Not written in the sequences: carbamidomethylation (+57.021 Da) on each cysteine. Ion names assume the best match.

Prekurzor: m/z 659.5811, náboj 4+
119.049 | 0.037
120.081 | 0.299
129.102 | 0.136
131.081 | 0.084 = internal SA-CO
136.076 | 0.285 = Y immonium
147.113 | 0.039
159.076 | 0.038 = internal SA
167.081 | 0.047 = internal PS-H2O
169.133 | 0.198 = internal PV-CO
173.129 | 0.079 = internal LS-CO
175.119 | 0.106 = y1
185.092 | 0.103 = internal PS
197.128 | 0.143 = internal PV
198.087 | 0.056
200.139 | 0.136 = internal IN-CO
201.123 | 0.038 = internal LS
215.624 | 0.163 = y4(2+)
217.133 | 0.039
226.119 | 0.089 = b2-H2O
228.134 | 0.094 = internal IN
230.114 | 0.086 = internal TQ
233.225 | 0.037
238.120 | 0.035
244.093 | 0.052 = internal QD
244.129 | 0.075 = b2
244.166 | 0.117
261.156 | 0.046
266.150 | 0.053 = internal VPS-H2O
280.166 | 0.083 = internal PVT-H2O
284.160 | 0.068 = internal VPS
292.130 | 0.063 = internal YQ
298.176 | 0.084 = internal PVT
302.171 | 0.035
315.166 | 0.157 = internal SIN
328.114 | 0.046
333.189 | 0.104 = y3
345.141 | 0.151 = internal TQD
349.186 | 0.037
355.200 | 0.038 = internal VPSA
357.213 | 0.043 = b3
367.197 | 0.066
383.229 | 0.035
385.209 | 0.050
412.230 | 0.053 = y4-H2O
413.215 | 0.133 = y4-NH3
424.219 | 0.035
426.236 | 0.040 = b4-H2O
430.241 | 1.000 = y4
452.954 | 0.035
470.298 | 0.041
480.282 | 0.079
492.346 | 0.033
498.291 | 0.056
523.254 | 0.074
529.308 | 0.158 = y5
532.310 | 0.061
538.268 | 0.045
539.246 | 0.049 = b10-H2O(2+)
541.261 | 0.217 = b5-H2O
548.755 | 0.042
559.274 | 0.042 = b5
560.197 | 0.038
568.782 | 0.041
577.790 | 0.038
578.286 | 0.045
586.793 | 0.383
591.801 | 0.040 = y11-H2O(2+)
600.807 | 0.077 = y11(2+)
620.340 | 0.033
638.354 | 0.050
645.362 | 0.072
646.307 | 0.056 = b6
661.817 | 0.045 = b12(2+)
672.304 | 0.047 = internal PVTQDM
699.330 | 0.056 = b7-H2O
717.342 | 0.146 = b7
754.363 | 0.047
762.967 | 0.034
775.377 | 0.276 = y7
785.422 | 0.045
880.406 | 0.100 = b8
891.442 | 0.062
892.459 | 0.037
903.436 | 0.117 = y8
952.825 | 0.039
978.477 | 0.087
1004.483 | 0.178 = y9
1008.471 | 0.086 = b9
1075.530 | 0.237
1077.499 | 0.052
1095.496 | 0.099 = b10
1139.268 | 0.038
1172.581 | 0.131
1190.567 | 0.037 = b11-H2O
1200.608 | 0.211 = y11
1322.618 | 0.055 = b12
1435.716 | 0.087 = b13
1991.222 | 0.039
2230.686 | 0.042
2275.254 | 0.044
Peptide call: DKLSDSAYQSINIPVTQDMVPSAR
Confidence: 0.99
Also possible: none close
Precursor mass error: -0.2 ppm
Explained intensity: 65%
Cleavages seen: 17 of 23
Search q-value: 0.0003
Measured neutral mass: 2634.295 Da
Order not shown by the fragments: D1-K2, S4-D5, I11-N12, P14-V15, D18-M19, S22-A23

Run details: Proteolysis was carried out with trypsin. Measured on Q Exactive.